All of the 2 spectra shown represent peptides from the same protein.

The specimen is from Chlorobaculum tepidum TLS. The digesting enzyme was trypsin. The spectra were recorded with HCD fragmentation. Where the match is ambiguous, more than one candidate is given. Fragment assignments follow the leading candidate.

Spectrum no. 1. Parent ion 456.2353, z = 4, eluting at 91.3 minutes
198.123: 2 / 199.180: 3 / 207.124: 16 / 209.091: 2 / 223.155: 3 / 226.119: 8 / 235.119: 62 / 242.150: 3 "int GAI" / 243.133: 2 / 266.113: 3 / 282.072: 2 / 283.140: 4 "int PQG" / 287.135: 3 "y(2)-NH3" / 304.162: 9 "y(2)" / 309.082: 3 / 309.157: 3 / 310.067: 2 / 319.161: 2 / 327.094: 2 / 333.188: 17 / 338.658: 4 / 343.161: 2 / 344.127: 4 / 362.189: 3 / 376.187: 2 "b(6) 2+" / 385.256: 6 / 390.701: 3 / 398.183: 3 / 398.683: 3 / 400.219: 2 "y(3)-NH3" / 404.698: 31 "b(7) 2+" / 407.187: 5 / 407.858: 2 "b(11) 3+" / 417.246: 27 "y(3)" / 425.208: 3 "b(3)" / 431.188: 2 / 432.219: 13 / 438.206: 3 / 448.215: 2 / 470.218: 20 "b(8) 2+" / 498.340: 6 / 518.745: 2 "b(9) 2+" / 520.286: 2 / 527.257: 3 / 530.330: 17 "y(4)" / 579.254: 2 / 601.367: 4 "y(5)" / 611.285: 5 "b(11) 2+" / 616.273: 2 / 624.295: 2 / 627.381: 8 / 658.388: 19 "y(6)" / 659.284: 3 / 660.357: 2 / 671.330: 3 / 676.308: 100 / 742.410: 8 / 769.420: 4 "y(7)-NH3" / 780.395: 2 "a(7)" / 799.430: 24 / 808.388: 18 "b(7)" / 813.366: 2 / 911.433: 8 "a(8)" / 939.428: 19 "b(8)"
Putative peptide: HMRPTQGMPQGAIIER
Confidence: 99%
Competing matches: -
Probably co-isolated: IGDELPLR (2+), giving 385.256 = y(3); 498.340 = y(4); 627.381 = y(5); 742.410 = y(6); 799.430 = y(7)

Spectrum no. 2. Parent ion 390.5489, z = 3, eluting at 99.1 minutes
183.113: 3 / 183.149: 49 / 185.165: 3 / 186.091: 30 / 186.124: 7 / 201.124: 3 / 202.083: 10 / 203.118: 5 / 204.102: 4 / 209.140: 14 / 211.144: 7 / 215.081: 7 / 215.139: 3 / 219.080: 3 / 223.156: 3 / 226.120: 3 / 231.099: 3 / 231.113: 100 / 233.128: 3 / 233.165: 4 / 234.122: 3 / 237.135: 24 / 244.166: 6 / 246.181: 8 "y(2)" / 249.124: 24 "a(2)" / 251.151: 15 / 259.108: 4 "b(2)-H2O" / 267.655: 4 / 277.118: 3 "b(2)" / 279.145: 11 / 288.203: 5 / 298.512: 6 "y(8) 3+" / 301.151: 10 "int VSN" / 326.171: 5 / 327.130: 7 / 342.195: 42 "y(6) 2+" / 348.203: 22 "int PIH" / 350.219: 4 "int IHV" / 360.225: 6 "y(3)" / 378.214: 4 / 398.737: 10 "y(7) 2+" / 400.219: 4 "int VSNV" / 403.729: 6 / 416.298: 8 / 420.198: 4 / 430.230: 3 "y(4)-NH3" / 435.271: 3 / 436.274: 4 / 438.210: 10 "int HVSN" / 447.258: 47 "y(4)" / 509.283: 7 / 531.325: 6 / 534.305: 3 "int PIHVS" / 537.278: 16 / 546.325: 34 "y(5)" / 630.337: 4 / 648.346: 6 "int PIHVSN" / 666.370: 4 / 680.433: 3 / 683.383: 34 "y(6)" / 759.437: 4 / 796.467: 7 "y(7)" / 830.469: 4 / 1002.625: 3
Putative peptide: EFPIHVSNVK
Confidence: 99%
Competing matches: -

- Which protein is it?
  Large ribosomal subunit protein uL24 (rplX, Q8KAI3).

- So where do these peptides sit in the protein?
  HMRPTQGMPQGAIIER (53-68), EFPIHVSNVK (69-78).

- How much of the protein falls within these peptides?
  Coverage 32% (26/80 residues).